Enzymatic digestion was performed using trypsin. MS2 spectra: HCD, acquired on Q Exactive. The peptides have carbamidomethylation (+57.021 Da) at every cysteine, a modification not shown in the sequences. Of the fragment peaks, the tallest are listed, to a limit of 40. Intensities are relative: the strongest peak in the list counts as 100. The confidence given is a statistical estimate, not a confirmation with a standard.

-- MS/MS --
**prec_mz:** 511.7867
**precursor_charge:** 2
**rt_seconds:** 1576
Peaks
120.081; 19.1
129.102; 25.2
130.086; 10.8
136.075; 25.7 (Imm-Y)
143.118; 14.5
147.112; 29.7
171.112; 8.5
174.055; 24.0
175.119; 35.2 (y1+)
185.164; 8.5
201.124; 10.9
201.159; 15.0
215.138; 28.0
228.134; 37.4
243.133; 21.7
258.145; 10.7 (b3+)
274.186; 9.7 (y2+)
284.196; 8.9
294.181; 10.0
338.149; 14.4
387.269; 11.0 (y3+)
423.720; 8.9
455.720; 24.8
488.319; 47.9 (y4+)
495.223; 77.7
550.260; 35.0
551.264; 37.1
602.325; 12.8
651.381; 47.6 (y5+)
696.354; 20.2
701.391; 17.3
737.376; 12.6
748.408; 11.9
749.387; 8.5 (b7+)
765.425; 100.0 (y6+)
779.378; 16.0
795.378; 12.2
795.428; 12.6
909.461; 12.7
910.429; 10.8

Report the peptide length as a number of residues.
Peptide length = 9 residues.

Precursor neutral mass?
1021.559 Da. Working: subtract the proton mass 1.00728 from the m/z, then multiply by 2.

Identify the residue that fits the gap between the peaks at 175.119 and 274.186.
Spacing 99.067 -> valine (V), residue mass 99.068.

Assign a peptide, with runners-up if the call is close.
SGINYTIVR
How sure: 0.99
Alternatives: none in contention

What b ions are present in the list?
b3 and b7.

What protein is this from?
Uncharacterized protein At2g34460, chloroplastic (At2g34460, Q8H124), residues 200 to 208.